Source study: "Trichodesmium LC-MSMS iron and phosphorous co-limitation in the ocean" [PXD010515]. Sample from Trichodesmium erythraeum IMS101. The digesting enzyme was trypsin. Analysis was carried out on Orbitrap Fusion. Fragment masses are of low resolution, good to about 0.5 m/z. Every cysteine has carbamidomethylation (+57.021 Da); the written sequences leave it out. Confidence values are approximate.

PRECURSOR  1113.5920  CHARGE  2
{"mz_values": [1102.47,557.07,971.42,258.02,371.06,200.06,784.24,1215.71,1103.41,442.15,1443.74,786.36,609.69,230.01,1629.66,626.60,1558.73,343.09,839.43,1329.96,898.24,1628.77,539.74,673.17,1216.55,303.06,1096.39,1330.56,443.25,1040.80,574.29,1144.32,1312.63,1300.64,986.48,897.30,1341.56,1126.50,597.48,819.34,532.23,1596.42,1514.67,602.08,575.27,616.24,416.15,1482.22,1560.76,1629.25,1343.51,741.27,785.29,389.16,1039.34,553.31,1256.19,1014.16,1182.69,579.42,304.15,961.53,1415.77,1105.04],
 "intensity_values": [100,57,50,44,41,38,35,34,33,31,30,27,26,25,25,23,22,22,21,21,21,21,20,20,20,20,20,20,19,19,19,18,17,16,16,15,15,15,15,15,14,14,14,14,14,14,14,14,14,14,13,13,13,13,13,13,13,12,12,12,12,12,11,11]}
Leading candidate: QVPCLADINIMGQVLSALGAR, probability 98%
Mods: only the fixed ones
Elemental formula: C95H164N28O29S2
Explained intensity: 33%
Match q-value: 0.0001
Source protein: UDP-N-acetylglucosamine 1-carboxyvinyltransferase (murA, Q10ZM1)
Precursor neutral mass: 2225.169 Da
Stretches of unproven order: Q1-L5, A6-D7, G12-Q13, V14-L15, S16-A17, G19-R21
Ions assigned: 200.06 -> a2; 303.06 -> y3; 416.15 -> y4; 574.29 -> y6; 784.24 -> b7; 785.29 -> b7 isotope; 786.36 -> y8; 897.30 -> b8; 971.42 -> y10; 1102.47 -> y11; 1103.41 -> y11 isotope; 1215.71 -> y12; 1216.55 -> y12 isotope; 1312.63 -> b12 or y13-NH3; 1628.77 -> y16